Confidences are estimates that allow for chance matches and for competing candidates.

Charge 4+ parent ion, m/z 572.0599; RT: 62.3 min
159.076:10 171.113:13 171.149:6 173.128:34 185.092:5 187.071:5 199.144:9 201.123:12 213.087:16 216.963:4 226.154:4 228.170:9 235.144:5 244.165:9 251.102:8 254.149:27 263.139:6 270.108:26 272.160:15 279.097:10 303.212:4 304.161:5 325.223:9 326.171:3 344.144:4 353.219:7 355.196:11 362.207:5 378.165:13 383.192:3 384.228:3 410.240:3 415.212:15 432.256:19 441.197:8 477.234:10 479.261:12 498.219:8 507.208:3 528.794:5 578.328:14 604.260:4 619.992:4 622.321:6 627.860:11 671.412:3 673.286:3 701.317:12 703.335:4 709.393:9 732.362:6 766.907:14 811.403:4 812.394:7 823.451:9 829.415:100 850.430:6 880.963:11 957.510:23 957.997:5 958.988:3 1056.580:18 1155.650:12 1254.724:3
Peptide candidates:
- GLTVGPDIDYVVVKPANDERK - 99%
PTMs: none; Molecular formula: C101H165N27O33; Calculated monoisotopic mass: 2284.2063 Da; Share of listed intensity explained: 91%; Backbone bonds with an ion: 16 of 20; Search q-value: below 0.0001; Residues whose order the peaks leave open: G1-L2, A16-D18, R20-K21
Ion assignments: 171.113 b2; 171.149 internal VV-CO; 173.128 internal TV-CO; 185.092 internal PD-CO; 199.144 internal VV; 201.123 internal TV; 213.087 internal PD; 226.154 internal KP; 228.170 internal VK; 235.144 internal YV-CO; 244.165 a3; 251.102 internal DY-CO; 254.149 b3-H2O; 263.139 internal YV; 270.108 internal GPD; 272.160 b3; 279.097 internal DY; 303.212 y2; 325.223 internal VKP; 326.171 internal PDI; 344.144 internal DID; 353.219 b4-H2O; 355.196 internal TVGP; 362.207 internal YVV; 378.165 internal DYV; 383.192 internal GPDI; 410.240 b5-H2O; 415.212 y7++; 432.256 y3; 441.197 internal PDID; 477.234 internal DYVV; 479.261 y8++; 507.208 internal DIDY; 528.794 y9++; 578.328 y10++; 604.260 internal PDIDY; 619.992 y16+++; 622.321 b7-H2O; 627.860 y11++; 709.393 y12++; 732.362 y6; 766.907 y13++; 811.403 y7-H2O; 812.394 y7-NH3; 823.451 y14++; 829.415 y7; 850.430 b9-H2O; 880.963 y15++; 957.510 y8; 957.997 y17++; 1056.580 y9; 1155.650 y10; 1254.724 y11

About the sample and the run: Taxon: Streptococcus mutans serotype C. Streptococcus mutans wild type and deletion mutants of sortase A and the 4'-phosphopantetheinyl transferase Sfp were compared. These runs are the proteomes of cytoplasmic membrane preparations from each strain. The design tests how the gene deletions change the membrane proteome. Sample conditions: material: cytoplasmic membrane; medium: Terleckyj defined medium; genotype: wild type. Digestion: trypsin. The mass spectrometer used for acquisition was Q Exactive HF.